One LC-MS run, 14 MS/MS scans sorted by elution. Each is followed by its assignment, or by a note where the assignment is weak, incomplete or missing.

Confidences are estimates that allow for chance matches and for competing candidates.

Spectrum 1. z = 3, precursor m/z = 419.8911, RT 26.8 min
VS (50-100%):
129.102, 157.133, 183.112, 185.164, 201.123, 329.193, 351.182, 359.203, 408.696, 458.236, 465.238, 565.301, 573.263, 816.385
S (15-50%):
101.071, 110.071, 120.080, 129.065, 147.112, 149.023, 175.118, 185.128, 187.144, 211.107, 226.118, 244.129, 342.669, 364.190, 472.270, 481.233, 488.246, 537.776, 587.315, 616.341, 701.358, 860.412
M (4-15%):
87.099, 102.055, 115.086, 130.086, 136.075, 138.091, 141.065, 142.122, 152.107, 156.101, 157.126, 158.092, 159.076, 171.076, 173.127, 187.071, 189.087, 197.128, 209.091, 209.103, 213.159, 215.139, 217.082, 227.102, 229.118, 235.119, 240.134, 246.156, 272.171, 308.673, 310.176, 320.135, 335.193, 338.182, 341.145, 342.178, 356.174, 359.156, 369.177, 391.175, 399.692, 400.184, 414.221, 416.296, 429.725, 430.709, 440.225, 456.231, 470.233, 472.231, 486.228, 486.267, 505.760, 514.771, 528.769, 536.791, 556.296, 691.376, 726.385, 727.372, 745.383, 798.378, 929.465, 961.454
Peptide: EVVIDKDEGPR picked at isotope +1
Assignment confidence: high, 99%
Elemental formula: C53H89N15O20; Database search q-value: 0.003
Identified fragments: 201.123 is a(2), 573.263 is y(5), 816.385 is y(7), 408.696 is y(7) 2+, 458.236 is y(4), 329.193 is y(3), 351.182 is y(6) 2+, 465.238 is y(8) 2+, 175.118 is y(1), 701.358 is y(6), 211.107 is b(2)-H2O, 342.669 is y(6)-NH3 2+, 229.118 is b(2), 102.055 is a(1), 440.225 is y(4)-H2O, 359.156 is int. DKD, 514.771 is y(9) 2+, 400.184 is y(7)-NH3 2+, 272.171 is y(2), 456.231 is y(8)-H2O 2+, 342.178 is y(6)-H2O 2+, 158.092 is y(1)-NH3, 399.692 is y(7)-H2O 2+, 556.296 is b(5), 798.378 is y(7)-H2O, 310.176 is b(3)-H2O, 929.465 is y(8)

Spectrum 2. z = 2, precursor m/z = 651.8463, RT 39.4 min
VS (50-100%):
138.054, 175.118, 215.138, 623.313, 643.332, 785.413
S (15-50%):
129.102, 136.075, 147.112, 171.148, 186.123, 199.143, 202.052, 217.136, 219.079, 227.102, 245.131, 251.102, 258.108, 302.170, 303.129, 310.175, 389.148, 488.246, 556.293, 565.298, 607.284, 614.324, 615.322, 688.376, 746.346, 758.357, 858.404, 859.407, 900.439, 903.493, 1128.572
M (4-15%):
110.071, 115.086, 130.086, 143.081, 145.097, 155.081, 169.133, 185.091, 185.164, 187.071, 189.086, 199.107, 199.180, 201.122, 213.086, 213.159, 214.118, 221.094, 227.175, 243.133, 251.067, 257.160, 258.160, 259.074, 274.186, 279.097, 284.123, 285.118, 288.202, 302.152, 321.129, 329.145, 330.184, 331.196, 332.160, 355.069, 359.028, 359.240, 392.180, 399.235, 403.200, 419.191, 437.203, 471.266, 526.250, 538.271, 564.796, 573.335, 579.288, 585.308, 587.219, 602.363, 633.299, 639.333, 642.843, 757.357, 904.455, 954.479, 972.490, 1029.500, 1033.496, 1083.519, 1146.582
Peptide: RLESEMPSVVR
Assignment confidence: fairly high, 90%
Elemental formula: C54H95N17O18S; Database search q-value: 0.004; Specificity: one end was not made by the enzyme
Identified fragments: 643.332 is precursor-NH3 2+, 175.118 is y(1), 688.376 is y(6), 1128.572 is b(10), 746.346 is b(6), 642.843 is precursor-H2O 2+, 1029.500 is b(9), 904.455 is y(8), 1146.582 is y(10), 399.235 is b(3), 564.796 is b(10) 2+, 257.160 is y(2)-NH3, 274.186 is y(2), 1033.496 is y(9)

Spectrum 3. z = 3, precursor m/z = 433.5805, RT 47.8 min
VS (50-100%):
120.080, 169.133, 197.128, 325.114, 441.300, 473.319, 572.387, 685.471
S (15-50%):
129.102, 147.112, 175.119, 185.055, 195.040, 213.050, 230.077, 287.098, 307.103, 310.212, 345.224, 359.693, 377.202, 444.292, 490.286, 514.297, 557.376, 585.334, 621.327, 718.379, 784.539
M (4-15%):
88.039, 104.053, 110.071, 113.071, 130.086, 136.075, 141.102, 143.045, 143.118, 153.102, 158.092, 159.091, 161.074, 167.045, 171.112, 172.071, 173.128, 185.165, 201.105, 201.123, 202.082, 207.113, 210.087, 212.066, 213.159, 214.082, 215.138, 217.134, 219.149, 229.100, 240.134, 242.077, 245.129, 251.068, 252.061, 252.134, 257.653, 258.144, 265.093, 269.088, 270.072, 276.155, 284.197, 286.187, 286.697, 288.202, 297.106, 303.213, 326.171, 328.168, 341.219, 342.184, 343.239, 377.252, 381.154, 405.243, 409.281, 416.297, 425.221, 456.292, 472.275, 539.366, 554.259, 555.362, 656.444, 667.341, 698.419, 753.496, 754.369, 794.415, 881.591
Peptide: DNGMPVIVGVR(me)K
Assignment confidence: low, 40%
Identified fragments: 685.471 is y(6), 572.387 is y(5), 473.319 is y(4), 441.300 is y(8) 2+, 129.102 is y(1)-H2O, 230.077 is b(2), 287.098 is b(3), 147.112 is y(1), 310.212 is int. PVI, 784.539 is y(7), 213.050 is b(2)-NH3, 881.591 is y(8), 130.086 is y(1)-NH3, 212.066 is b(2)-H2O, 88.039 is a(1), 270.072 is b(3)-NH3, 328.168 is int. MPV, 269.088 is b(3)-H2O, 104.053 is Imm-M, 456.292 is y(4)-NH3, 343.239 is y(6) 2+, 286.697 is y(5) 2+, 202.082 is a(2), 555.362 is y(5)-NH3, 409.281 is int. PVIV, 416.297 is y(3)

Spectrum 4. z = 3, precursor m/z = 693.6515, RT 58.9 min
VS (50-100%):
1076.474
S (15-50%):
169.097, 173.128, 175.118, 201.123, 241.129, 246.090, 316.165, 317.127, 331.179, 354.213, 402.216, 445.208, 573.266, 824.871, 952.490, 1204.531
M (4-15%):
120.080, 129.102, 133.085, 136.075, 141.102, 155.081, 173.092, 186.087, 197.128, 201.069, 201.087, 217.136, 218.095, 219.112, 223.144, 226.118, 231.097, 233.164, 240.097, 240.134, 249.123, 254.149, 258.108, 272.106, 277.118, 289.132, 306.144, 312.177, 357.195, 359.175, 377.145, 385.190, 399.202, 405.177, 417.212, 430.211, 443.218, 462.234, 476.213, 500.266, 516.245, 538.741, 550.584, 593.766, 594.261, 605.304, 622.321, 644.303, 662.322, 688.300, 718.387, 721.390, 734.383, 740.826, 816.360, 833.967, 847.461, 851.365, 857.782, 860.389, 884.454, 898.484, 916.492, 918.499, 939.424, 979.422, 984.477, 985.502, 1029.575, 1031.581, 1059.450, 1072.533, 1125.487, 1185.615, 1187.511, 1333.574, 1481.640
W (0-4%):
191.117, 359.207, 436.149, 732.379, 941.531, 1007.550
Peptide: GGMIAPAFEQPQYNMMHR picked at isotope +1
Assignment confidence: high, 99%
Elemental formula: C90H136N26O25S3; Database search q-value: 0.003
Identified fragments: 1076.474 is y(8), 246.090 is b(3), 824.871 is y(13) 2+, 573.266 is int. PAFEQ, 316.165 is int. PAF, 445.208 is int. PAFE, 1204.531 is y(9), 402.216 is a(5), 175.118 is y(1), 331.179 is a(4), 851.365 is y(6), 120.080 is Imm-F, 688.300 is y(5), 860.389 is y(14) 2+, 405.177 is int. FEQ, 136.075 is Imm-Y, 538.741 is y(8) 2+, 359.175 is b(4), 430.211 is b(5), 594.261 is y(9)-NH3 2+, 740.826 is y(11) 2+, 312.177 is y(2), 443.218 is y(3), 1333.574 is y(10), 979.422 is y(7), 816.360 is y(13)-NH3 2+, 240.134 is int. APA, 1187.511 is y(9)-NH3, 1059.450 is y(8)-NH3, 476.213 is int. AFEQ, 218.095 is a(3)

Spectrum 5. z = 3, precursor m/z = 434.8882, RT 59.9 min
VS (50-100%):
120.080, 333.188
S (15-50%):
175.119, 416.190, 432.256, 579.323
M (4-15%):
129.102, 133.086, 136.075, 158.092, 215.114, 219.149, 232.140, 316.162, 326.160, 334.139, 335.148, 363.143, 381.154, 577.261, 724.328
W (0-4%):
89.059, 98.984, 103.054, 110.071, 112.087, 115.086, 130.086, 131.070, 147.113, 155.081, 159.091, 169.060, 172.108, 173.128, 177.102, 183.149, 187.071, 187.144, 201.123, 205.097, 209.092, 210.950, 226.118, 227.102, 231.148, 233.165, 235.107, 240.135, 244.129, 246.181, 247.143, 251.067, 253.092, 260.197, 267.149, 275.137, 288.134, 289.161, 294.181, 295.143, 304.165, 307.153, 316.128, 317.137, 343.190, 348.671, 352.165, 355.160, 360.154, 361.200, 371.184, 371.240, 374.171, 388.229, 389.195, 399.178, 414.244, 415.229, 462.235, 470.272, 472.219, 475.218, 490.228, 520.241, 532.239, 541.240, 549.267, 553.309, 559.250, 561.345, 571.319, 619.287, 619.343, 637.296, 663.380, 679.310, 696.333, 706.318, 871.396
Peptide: no peptide assigned

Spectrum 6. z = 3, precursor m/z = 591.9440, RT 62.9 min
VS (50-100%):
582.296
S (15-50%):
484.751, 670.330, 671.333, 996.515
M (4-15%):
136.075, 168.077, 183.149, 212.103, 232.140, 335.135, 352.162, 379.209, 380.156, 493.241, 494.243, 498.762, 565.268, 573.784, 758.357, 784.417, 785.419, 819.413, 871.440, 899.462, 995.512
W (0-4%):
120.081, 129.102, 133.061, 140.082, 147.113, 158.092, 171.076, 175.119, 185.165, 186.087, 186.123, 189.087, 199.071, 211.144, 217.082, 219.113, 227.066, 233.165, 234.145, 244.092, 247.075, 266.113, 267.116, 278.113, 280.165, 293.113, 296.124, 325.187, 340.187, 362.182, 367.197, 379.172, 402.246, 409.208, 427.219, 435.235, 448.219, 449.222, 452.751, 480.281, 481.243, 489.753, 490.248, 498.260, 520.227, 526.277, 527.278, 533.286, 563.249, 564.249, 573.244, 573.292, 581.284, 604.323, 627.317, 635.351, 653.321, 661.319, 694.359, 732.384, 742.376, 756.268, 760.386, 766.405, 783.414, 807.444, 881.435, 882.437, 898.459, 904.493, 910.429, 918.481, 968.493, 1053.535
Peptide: YMDTMNVVSQAMVQR picked at isotope +1
Assignment confidence: fairly high, 90%
Elemental formula: C73H121N21O24S3; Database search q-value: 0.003
Identified fragments: 819.413 is y(7), 136.075 is Imm-Y, 175.119 is y(1), 604.323 is y(5), 533.286 is y(4), 732.384 is y(6), 158.092 is y(1)-NH3, 267.116 is a(2), 402.246 is y(3), 756.268 is b(6), 918.481 is y(8)

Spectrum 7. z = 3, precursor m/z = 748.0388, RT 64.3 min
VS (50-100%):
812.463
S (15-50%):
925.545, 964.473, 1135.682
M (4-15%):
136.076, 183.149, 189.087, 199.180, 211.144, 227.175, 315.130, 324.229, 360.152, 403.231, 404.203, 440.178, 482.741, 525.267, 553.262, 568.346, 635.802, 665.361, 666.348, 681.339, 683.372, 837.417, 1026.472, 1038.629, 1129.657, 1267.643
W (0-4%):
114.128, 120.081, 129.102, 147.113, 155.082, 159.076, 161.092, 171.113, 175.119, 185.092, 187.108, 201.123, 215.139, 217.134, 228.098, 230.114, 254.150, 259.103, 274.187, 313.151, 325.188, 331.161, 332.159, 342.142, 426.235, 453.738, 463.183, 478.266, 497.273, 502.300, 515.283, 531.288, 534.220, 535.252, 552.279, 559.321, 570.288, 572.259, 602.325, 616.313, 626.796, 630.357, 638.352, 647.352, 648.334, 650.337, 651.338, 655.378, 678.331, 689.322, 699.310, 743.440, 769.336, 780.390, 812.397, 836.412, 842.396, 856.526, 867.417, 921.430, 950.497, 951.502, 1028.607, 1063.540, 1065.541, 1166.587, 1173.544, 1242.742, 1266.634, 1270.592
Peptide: SAATIASFGDVSAVPSYDAVANK picked at isotope +1
Assignment confidence: fairly high, 85%
Elemental formula: C98H153N25O35; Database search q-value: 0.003
Identified fragments: 964.473 is y(9), 482.741 is y(9) 2+, 136.076 is Imm-Y, 313.151 is b(4)-H2O, 867.417 is y(8), 129.102 is y(1)-H2O, 426.235 is b(5)-H2O, 331.161 is b(4), 230.114 is b(3), 1063.540 is y(10), 159.076 is b(2), 921.430 is b(10), 780.390 is y(7), 515.283 is b(6), 497.273 is b(6)-H2O, 120.081 is Imm-F, 502.300 is y(5), 147.113 is y(1)

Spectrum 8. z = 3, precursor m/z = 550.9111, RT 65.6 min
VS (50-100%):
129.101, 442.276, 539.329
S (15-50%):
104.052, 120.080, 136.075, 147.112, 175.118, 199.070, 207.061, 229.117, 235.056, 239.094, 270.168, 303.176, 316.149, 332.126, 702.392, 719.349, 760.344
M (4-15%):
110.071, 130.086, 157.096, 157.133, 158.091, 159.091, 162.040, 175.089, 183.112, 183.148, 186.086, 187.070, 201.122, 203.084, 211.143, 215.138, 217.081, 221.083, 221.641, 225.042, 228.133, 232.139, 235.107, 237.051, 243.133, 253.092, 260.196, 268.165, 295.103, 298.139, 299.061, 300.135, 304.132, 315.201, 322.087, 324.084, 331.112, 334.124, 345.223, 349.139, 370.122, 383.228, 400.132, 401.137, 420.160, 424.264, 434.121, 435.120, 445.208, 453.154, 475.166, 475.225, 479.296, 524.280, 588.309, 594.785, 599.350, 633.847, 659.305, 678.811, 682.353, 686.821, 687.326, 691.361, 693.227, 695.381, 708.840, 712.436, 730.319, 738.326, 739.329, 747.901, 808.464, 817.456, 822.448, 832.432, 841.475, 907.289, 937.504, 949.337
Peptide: MCVESFTEYPPLGR plus a sodium ion in place of a proton (+21.982 Da), site not determined
Assignment confidence: fairly high, 90%
Identified fragments: 539.329 is y(5), 442.276 is y(4), 136.075 is Imm-Y, 235.056 is b(2), 270.168 is y(5) 2+, 104.052 is Imm-M, 175.118 is y(1), 760.344 is y(13) 2+, 120.080 is Imm-F, 702.392 is y(6), 199.070 is int. ES-H2O, 316.149 is int. VES, 207.061 is a(2), 332.126 is int. CVE, 229.117 is int. VE, 708.840 is y(12) 2+, 175.089 is int. CV-CO, 217.081 is int. ES, 203.084 is int. CV, 232.139 is y(2), 201.122 is int. VE-CO, 221.641 is y(4) 2+, 949.337 is b(8), 594.785 is y(10) 2+, 183.148 is int. PL-CO, 345.223 is y(3), 659.305 is y(11) 2+, 334.124 is b(3), 268.165 is int. PLG, 158.091 is y(1)-NH3, 298.139 is int. VES-H2O, 211.143 is int. PL, 424.264 is y(4)-H2O, 235.107 is int. SF

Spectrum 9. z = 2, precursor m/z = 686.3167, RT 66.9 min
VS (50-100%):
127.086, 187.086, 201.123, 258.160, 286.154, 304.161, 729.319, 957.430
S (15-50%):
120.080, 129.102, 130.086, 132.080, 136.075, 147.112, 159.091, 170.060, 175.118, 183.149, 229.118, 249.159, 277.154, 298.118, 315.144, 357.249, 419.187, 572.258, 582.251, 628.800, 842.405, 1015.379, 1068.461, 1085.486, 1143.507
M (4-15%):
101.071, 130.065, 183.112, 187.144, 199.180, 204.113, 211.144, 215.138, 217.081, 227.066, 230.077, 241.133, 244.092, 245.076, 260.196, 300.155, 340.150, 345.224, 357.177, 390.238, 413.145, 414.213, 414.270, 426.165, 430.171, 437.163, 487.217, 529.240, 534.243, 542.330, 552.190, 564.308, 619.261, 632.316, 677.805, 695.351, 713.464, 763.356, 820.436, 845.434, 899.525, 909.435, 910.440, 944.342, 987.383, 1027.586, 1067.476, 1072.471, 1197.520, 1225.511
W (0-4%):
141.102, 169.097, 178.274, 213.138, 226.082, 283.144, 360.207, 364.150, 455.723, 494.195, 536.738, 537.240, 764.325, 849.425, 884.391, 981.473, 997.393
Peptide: DLADDFMGGAPIK with a sodium ion in place of a proton (+21.982 Da); the site is not settled
Assignment confidence: fairly high, 90%
Identified fragments: 201.123 is a(2), 1015.379 is b(10), 229.118 is b(2), 147.112 is y(1), 1143.507 is y(11), 357.249 is y(3), 572.258 is y(11) 2+, 130.086 is y(1)-NH3, 628.800 is y(12) 2+, 120.080 is Imm-F, 129.102 is y(1)-H2O, 987.383 is a(10), 1072.471 is y(10), 1197.520 is a(12), 1225.511 is b(12), 677.805 is precursor-NH3 2+, 552.190 is b(5), 944.342 is b(9), 437.163 is b(4), 260.196 is y(2), 820.436 is y(8), 300.155 is b(3), 542.330 is y(6), 537.240 is y(10) 2+ isotope, 536.738 is y(10) 2+

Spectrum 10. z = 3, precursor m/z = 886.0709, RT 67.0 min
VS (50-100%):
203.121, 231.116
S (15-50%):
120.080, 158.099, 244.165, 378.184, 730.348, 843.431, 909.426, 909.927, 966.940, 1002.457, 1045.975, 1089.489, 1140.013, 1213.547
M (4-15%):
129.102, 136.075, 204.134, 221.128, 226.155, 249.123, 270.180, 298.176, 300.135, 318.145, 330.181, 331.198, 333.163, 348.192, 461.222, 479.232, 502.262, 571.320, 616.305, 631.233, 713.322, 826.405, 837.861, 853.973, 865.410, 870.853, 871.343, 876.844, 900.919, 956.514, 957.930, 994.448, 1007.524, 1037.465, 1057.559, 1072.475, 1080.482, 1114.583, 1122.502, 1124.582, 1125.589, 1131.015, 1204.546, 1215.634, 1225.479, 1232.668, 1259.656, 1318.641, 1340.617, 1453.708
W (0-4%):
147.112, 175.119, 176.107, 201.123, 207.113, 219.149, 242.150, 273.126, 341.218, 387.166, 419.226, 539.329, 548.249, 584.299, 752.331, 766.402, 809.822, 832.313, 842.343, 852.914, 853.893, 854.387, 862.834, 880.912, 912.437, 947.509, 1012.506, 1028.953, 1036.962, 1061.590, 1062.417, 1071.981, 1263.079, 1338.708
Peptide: no reliable match

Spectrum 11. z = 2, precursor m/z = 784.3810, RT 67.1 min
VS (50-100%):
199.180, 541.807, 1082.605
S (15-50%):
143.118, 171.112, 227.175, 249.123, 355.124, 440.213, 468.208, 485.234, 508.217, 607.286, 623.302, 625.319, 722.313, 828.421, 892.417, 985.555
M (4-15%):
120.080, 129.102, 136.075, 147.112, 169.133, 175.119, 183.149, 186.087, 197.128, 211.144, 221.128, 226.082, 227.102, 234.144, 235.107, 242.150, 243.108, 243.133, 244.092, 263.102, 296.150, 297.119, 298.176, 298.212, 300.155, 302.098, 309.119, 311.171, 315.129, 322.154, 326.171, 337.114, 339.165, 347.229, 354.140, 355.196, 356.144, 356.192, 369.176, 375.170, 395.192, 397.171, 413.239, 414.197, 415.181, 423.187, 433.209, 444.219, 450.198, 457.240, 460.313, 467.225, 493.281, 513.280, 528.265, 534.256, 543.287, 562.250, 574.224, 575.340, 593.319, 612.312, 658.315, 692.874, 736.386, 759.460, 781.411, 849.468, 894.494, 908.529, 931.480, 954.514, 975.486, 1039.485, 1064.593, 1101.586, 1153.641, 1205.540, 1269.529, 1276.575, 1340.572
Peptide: ILADDFGLDVGEM(ox)R picked at isotope +1
Assignment confidence: high, 99%
Elemental formula: C67H107N17O24S; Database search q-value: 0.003
Identified fragments: 199.180 is a(2), 227.175 is b(2), 892.417 is y(8), 508.217 is y(4), 722.313 is y(6), 607.286 is y(5), 828.421 is y(8)-CH4SO, 300.155 is int. LAD, 543.287 is y(5)-CH4SO, 1340.572 is y(12), 658.315 is y(6)-CH4SO, 444.219 is y(4)-CH4SO, 975.486 is y(9)-CH4SO, 1276.575 is y(12)-CH4SO, 120.080 is Imm-F, 302.098 is int. ADD, 175.119 is y(1), 1039.485 is y(9), 298.212 is b(3), 1269.529 is y(11), 322.154 is y(2), 433.209 is int. DFGL, 528.265 is b(5), 413.239 is b(4), 1205.540 is y(11)-CH4SO, 415.181 is int. LADD

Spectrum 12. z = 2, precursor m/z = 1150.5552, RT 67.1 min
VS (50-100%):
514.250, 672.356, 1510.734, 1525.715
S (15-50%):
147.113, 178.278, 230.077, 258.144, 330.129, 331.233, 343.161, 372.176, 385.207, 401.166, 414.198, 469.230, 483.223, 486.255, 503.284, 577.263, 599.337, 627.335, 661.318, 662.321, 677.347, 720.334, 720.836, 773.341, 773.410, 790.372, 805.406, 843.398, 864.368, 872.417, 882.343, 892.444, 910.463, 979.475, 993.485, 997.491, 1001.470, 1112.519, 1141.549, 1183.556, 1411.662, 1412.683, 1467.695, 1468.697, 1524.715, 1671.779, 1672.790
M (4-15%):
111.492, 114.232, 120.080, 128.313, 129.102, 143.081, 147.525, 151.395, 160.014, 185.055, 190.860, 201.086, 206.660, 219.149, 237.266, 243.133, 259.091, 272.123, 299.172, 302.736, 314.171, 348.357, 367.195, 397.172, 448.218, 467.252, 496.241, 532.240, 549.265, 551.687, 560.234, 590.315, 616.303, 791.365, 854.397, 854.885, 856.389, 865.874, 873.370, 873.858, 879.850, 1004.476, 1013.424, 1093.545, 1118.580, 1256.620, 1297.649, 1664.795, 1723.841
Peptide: DNIAYNVVDIADSHSPED(me)LAK
Assignment confidence: very low, 20%
Lower-ranked matches: DNIAYNVVDIADSHSPE(me)DLAK - very low, 10%
The fragments leave the site open.
Identified fragments (best match): 1510.734 is y(14), 343.161 is b(3), 1183.556 is y(11), 414.198 is b(4), 790.372 is b(7), 230.077 is b(2), 997.491 is y(9), 1141.549 is precursor-H2O 2+, 1411.662 is y(13), 372.176 is int. ED(me)L, 469.230 is int. PED(me)L, 147.113 is y(1), 872.417 is b(8)-NH3, 979.475 is y(18) 2+, 773.410 is y(7), 331.233 is y(3), 805.406 is y(15) 2+, 773.341 is b(7)-NH3, 892.444 is y(8)-H2O, 1112.519 is y(10), 577.263 is b(5), 910.463 is y(8), 448.218 is int. AYNV, 560.234 is b(5)-NH3, 1723.841 is y(16), 1004.476 is b(9), 129.102 is y(1)-H2O, 856.389 is b(16) 2+, 549.265 is a(5), 299.172 is int. NIA, 397.172 is b(4)-NH3, 314.171 is int. VVD

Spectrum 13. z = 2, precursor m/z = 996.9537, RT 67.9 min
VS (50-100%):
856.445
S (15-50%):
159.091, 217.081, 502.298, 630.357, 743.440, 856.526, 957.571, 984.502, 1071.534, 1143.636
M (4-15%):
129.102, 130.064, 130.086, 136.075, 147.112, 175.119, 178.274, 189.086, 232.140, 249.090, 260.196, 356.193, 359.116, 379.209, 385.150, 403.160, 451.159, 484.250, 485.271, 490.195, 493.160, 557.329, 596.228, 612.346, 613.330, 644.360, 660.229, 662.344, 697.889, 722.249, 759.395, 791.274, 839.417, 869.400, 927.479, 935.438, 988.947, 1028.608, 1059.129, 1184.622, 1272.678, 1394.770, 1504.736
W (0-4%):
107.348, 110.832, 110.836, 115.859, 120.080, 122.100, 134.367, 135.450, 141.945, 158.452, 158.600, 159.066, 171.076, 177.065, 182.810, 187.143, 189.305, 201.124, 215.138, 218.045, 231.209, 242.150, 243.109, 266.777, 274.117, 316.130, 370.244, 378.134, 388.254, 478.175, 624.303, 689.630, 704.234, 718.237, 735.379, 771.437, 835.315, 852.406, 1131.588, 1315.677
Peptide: M(ox)TEDGDMLPGAPPPWFGR picked at isotope +3
Assignment confidence: high, 98%
Elemental formula: C88H128N22O27S2
Identified fragments: 856.445 is y(7), 159.091 is Imm-W, 984.502 is y(9), 759.395 is y(6), 232.140 is y(2), 927.479 is y(8), 662.344 is y(5), 175.119 is y(1), 379.209 is y(3), 249.090 is b(2), 493.160 is b(4), 839.417 is y(7)-NH3, 378.134 is b(3), 120.080 is Imm-F

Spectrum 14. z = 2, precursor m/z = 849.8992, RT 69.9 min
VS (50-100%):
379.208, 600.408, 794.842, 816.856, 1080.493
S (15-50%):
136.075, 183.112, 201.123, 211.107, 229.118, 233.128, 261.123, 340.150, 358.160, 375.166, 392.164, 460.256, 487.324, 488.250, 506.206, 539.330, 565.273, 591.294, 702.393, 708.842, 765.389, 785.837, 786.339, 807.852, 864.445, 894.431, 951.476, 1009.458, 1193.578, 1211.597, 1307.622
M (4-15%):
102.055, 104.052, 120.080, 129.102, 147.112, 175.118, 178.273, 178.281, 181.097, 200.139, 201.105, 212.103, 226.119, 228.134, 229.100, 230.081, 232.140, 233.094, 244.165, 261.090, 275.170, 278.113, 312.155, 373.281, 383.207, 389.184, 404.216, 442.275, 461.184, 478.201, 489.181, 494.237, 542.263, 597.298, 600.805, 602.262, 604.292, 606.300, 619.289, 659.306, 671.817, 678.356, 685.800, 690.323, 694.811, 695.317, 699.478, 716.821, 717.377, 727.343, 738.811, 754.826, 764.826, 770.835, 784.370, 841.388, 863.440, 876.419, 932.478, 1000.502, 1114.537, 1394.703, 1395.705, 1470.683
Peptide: no confident match

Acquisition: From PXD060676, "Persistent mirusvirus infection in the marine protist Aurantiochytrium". The study asks whether two mirusvirus-like genomic elements in the marine protist Aurantiochytrium limacinum, an episome (AurliV-1) and a chromosomal integrant (AurliV-2), are expressed and produce virions. Proteomes of cells grown in standard medium and under starvation were compared by label-free DDA and DIA LC-MS/MS to detect and quantify viral proteins. Conditions of this sample: organism: Aurantiochytrium limacinum; strain: ATCC MYA-1381. The digest was prepared with trypsin. The fragmentation method was HCD, and the measurements were made on Orbitrap Fusion Lumos.